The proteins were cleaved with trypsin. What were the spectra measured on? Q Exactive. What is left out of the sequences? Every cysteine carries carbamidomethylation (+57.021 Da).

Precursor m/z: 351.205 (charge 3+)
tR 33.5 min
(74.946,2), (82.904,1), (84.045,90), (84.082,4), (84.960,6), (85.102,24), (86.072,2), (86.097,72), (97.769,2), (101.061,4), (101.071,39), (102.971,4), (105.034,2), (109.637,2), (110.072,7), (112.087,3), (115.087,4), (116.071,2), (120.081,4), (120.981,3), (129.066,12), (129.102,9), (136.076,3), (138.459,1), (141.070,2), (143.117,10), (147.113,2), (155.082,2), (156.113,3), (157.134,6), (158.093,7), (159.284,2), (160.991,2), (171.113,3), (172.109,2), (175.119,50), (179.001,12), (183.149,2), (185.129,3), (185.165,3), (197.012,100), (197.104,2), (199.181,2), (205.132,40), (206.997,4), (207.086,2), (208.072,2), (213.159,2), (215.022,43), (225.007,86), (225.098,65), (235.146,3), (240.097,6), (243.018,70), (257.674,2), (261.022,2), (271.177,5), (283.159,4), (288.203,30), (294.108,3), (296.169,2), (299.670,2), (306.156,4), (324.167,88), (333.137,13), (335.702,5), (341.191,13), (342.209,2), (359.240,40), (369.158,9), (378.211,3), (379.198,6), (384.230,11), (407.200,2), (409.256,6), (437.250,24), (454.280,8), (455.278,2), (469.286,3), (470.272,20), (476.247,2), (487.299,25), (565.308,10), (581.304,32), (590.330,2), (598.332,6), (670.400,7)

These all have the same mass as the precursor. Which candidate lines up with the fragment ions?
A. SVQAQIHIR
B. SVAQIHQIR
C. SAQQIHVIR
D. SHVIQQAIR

SHVIQQAIR (D).

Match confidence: 0.99
Fragment assignments: y(1) = 175.119, y(2) = 288.203, y(3) = 359.240, y(4) = 487.299, b(2) = 225.098, b(3) = 324.167, b(4) = 437.250, b(5) = 565.308, b(5)^2 = 283.159, y(1)-NH3 = 158.093, y(2)-NH3 = 271.177, y(4)-H2O = 469.286, y(4)-NH3 = 470.272, y(5)-NH3 = 598.332, y(5)-NH3^2 = 299.670, b(2)-H2O = 207.086, b(3)-H2O = 306.156, a(2) = 197.104, a(3) = 296.169, a(4) = 409.256, immonium Q-NH3 = 84.045, immonium L/I = 86.097, immonium Q = 101.071, immonium H = 110.072, immonium R-NH3 = 112.087